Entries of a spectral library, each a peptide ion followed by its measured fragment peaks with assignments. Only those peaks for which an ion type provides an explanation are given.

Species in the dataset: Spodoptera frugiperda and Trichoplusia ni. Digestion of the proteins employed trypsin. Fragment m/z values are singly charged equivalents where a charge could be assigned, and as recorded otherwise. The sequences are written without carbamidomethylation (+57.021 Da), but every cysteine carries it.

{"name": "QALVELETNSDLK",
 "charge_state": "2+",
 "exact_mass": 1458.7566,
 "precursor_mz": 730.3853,
 "mz": [129.102, 130.086, 147.113, 172.108, 182.092, 183.076, 200.103, 260.196, 295.176, 296.159, 313.186, 342.201, 395.228, 462.255, 576.298, 677.347, 806.388, 919.472, 1030.501, 1048.514, 1147.582, 1182.563, 1260.668],
 "intensity": [100, 16, 33, 30, 34, 8, 42, 28, 20, 24, 52, 8, 11, 11, 9, 22, 21, 26, 12, 36, 19, 9, 12],
 "ion": ["y_1-H2O", "y_1-NH3", "y_1", "a_2", "b_2-H2O", "b_2-NH3", "b_2", "y_2", "b_3-H2O", "b_3-NH3", "b_3", "LVE internal", "b_4-NH3", "y_4", "y_5", "y_6", "y_7", "y_8", "y_9-H2O", "y_9", "y_10", "b_11-H2O", "y_11"]}
Confidence in the match: very strong, 99%